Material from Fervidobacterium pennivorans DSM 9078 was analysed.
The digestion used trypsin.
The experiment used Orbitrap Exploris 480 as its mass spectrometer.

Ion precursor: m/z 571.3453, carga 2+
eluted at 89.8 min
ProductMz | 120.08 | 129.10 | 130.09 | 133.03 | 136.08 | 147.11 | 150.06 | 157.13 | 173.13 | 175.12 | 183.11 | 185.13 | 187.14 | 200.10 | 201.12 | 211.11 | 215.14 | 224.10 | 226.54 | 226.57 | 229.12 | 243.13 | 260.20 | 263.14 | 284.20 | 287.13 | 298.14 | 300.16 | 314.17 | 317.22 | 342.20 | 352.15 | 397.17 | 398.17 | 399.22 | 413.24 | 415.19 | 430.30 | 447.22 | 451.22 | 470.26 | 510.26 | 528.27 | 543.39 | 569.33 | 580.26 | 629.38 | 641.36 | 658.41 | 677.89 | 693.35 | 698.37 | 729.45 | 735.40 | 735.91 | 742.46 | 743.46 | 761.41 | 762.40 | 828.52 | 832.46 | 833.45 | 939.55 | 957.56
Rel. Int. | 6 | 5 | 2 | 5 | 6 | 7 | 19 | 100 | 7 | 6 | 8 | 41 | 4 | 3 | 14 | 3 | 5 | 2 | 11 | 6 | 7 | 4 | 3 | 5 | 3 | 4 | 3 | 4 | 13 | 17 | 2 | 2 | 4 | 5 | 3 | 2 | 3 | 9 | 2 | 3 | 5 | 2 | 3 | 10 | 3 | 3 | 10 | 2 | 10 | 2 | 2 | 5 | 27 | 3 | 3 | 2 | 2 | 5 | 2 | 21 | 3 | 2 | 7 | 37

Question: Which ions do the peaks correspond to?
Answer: 147.11 is y1; 260.20 is y2; 317.22 is y3; 430.30 is y4; 543.39 is y5; 658.41 is y6; 729.45 is y7; 828.52 is y8; 957.56 is y9; 185.13 is b2; 314.17 is b3; 413.24 is b4; 129.10 is y1-H2O; 130.09 is y1-NH3; 939.55 is y9-H2O; 157.13 is a2; 201.12 is internal EV-CO; 211.11 is internal EV-H2O; 215.14 is internal IE-CO; 229.12 is internal EV; 243.13 is internal IE; 284.20 is internal LLG; 300.16 is internal EVA; 342.20 is internal IEV; 399.22 is internal VADL

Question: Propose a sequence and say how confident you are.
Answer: AIEVADLLGIK
Reliability: 0.99

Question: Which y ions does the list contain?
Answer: y1, y2, y3, y4, y5, y6, y7, y8 and y9.

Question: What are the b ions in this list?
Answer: b2, b3 and b4.

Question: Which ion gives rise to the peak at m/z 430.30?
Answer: The peak at m/z 430.30 is assigned to y4, which represents the last 4 residues (LGIK), charge 1+.

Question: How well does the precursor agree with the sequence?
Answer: Against the calculated m/z of 571.3450, the error is +0.5 ppm.